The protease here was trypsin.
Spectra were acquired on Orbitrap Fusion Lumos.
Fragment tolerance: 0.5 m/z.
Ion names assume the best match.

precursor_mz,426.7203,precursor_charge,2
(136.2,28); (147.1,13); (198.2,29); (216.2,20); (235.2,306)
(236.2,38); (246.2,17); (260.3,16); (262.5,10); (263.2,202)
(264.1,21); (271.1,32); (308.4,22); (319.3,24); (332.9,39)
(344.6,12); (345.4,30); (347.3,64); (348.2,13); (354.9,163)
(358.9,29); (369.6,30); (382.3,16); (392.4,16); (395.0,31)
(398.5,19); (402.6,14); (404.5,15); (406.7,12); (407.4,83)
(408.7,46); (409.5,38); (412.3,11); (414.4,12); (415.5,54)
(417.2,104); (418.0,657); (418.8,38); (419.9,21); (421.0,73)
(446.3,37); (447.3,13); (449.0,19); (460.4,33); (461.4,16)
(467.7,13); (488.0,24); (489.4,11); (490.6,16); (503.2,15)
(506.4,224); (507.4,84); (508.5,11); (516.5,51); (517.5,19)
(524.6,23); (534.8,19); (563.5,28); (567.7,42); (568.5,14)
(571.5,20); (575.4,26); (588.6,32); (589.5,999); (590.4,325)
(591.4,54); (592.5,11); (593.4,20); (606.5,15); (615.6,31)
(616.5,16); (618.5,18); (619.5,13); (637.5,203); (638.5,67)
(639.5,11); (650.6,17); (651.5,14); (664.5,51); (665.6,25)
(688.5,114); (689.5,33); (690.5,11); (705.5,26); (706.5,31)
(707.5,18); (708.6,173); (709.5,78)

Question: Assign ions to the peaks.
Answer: 198.2 = b3-H2O, 216.2 = b3, 347.3 = b4, 354.9 = y6++, 407.4 = y3, 418.0 = prec-H2O++, 446.3 = b5, 447.3 = b5 iso1, 506.4 = y4, 507.4 = y4 iso1, 575.4 = b6-H2O, 593.4 = b6, 637.5 = y5, 638.5 = y5 iso1, 688.5 = b7-H2O, 689.5 = b7-H2O iso1, 706.5 = b7, 707.5 = b7 iso1, 708.6 = y6, 709.5 = y6 iso1

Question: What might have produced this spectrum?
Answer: GSAMVM[Oxidation]LK
Confidence: 99%

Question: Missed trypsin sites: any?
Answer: None were missed.

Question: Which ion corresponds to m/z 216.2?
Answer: mz=216.2; ion=b3; description=the first 3 residues (GSA), charge 1+